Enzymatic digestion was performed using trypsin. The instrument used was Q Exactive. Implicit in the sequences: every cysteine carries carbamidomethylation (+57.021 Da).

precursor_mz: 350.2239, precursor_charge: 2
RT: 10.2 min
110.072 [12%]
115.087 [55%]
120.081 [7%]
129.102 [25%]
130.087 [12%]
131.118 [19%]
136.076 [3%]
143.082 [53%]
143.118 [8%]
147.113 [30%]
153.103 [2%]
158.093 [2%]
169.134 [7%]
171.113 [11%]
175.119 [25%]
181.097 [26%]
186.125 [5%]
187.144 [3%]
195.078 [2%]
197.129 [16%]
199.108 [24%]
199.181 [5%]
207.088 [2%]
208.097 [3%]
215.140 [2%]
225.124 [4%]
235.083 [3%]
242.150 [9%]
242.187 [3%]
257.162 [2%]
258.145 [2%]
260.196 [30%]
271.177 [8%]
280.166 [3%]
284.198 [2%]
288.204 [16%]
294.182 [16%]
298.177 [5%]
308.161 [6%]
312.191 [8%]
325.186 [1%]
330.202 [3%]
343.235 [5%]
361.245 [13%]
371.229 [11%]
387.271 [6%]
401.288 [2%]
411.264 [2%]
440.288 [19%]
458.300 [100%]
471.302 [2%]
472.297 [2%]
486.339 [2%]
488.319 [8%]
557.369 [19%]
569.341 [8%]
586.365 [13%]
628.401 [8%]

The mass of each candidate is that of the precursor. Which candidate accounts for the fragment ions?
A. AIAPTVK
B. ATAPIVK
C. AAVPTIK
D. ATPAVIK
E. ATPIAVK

The peptide is AAVPTIK (C). Count the b and y ions that match: 2 for A, 2 for B, 8 for C, 3 for D and 2 for E.

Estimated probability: 99%
Ions assigned:
  147.113 y1
  260.196 y2
  361.245 y3
  458.300 y4
  557.369 y5
  628.401 y6
  143.082 b2
  242.150 b3
  129.102 y1-H2O
  130.087 y1-NH3
  242.187 y2-H2O
  343.235 y3-H2O
  440.288 y4-H2O
  115.087 a2
  143.118 int. AV-CO
  169.134 int. VP-CO
  171.113 int. AV
  181.097 int. PT-H2O
  187.144 int. TI-CO
  197.129 int. VP
  199.108 int. PT
  215.140 int. TI
  280.166 int. VPT-H2O
  294.182 int. PTI-H2O
  298.177 int. VPT
  312.191 int. PTI